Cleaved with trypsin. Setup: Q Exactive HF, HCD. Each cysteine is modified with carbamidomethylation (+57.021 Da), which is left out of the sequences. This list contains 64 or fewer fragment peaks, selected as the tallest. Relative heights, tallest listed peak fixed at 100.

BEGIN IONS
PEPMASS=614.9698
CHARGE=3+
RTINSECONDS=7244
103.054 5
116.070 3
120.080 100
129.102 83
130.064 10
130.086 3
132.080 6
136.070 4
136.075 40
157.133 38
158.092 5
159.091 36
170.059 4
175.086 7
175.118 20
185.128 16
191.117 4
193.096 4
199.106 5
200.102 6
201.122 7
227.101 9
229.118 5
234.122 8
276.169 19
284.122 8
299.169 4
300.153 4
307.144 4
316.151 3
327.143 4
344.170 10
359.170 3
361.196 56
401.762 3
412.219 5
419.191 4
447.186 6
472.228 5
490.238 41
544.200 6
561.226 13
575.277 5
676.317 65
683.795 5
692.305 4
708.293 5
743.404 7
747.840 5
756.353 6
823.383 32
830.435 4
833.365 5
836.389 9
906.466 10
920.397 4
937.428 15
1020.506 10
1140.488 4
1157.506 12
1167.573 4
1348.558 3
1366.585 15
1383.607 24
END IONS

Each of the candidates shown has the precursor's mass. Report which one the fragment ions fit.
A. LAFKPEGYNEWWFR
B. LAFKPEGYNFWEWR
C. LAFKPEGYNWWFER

LAFKPEGYNFWEWR, candidate B.

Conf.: confident
Annotation:
120.080: F immonium
136.075: Y immonium
157.133: a2+
158.092: y1-NH3+
159.091: W immonium
175.118: y1+
185.128: b2+
199.106: internal PE-CO
227.101: internal PE
276.169: internal FK
284.122: internal PEG
344.170: y2-NH3+
361.196: y2+
412.219: internal KPEG
447.186: internal PEGY
472.228: y3-H2O+
490.238: y3+
561.226: internal PEGYN
676.317: y4+
683.795: y10-NH3++
692.305: y10++
708.293: internal PEGYNF
743.404: b7+
747.840: y11-NH3++
756.353: y11++
823.383: y5+
906.466: b8+
920.397: y6-NH3+
937.428: y6+
1020.506: b9+
1140.488: y8-NH3+
1157.506: y8+
1167.573: b10+
1366.585: y10-NH3+
1383.607: y10+